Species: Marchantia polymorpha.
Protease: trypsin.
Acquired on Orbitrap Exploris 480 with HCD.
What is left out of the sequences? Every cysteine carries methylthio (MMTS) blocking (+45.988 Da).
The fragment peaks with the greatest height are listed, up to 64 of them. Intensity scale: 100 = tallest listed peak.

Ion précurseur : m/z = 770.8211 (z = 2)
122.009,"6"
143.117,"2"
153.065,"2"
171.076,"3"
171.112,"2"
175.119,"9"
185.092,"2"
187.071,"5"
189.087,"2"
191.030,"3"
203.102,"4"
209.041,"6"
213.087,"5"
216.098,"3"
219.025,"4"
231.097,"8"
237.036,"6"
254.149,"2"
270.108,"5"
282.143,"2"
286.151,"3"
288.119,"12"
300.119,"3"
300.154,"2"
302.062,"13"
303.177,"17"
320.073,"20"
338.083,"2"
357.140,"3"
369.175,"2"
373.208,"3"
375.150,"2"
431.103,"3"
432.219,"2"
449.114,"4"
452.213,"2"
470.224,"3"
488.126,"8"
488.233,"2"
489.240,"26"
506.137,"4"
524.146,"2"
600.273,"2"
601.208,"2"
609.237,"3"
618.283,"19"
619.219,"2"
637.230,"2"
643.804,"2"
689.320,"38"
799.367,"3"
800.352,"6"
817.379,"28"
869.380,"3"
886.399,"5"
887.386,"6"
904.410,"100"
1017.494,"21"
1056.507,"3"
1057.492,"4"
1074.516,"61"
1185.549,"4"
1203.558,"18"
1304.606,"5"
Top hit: CSTEGLSQAEGEQR, probability 99%
Modifications: only the fixed ones | Molecular formula: C58H97N19O26S2 | Monoisotopic mass: 1539.6294 Da | Error: -1.1 ppm | Matched intensity: 90% | Cleavages seen: 12 of 13 | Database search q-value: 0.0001 | Observed mass: 1539.628 Da | Order not shown by the fragments: C1-S2
Peak annotations: 122.009 [a1] | 143.117 [internal-GL-CO] | 171.076 [internal-ST-H2O] | 171.112 [internal-GL] | 175.119 [y1] | 187.071 [internal-EG] | 189.087 [internal-ST] | 203.102 [internal-TE-CO] | 209.041 [a2] | 213.087 [internal-TE-H2O] | 216.098 [internal-SQ] | 219.025 [b2-H2O] | 231.097 [internal-TE] | 237.036 [b2] | 270.108 [internal-TEG-H2O] | 282.143 [internal-EGL-H2O] | 286.151 [y2-NH3] | 288.119 [internal-TEG] | 300.154 [internal-EGL] | 303.177 [y2] | 320.073 [b3-H2O] | 338.083 [b3] | 375.150 [internal-STEG] | 432.219 [y3] | 449.114 [b4-H2O] | 489.240 [y4] | 506.137 [b5-H2O] | 524.146 [b5] | 600.273 [y5-H2O] | 609.237 [a6] | 618.283 [y5] | 619.219 [b6-H2O] | 637.230 [b6] | 643.804 [y12-H2O^2+] | 689.320 [y6] | 799.367 [y7-H2O] | 800.352 [y7-NH3] | 817.379 [y7] | 886.399 [y8-H2O] | 887.386 [y8-NH3] | 904.410 [y8] | 1017.494 [y9] | 1056.507 [y10-H2O] | 1057.492 [y10-NH3] | 1074.516 [y10] | 1185.549 [y11-H2O] | 1203.558 [y11] | 1304.606 [y12]